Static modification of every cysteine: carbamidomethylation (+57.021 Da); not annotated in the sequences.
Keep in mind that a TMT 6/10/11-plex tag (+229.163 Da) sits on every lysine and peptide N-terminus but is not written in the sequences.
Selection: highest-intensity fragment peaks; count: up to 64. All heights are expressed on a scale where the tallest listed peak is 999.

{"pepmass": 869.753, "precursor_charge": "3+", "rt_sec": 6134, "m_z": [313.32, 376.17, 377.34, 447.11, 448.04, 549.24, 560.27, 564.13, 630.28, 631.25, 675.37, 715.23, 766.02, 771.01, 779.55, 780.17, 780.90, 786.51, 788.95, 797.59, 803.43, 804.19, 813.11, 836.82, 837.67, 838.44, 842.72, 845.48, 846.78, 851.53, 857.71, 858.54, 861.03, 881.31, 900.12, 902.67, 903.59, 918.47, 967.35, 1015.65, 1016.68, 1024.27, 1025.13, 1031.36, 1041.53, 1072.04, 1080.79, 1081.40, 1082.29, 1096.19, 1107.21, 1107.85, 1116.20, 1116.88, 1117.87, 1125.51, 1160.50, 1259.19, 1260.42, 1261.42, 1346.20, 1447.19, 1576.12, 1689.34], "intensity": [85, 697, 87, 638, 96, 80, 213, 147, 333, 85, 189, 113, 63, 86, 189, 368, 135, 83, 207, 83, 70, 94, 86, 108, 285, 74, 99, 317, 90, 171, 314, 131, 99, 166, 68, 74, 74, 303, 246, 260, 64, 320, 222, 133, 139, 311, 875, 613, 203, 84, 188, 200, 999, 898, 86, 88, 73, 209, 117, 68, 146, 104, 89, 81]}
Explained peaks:
m/z 376.17: y(1)
m/z 447.11: y(2)
m/z 560.27: y(3)
m/z 675.37: y(4)
m/z 803.43: y(5)
m/z 918.47: y(6)
m/z 1031.36: y(7)
m/z 1160.50: y(8)
m/z 780.17: b(5)
m/z 881.31: b(6)
m/z 1041.53: b(7)
m/z 630.28: b(9)++
m/z 788.95: b(12)++
m/z 845.48: b(13)++
m/z 902.67: b(14)++
m/z 967.35: b(15)++
m/z 1024.27: b(16)++
m/z 1080.79: b(17)++
m/z 1116.20: b(18)++
m/z 715.23: b(11)-H2O++
m/z 1072.04: b(17)-H2O++
m/z 377.34: y(1) 13C
m/z 448.04: y(2) 13C
Rank 1: DQGSYTCM(+15.99)ASTELDQDLAK
Match confidence: 99%
Calculated mass: 2606.2246 Da; Bonds covered: 12 of 18; Species: Mus musculus; Precursor neutral mass: 2606.237 Da; Order taken from the database: D1-Y5, M8-A9, S10-T11

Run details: The study covers Homo sapiens and Mus musculus. Sample details: material: hippocampus; tmt channels: Ubqln2 knockout and wild type littermates mixed; method: TMT10-plex SPS-MS3, Orbitrap Fusion; fraction: 8. Digestion protease: trypsin. The fragmentation method was CID. MS2 resolution: low (0.5 m/z tolerance).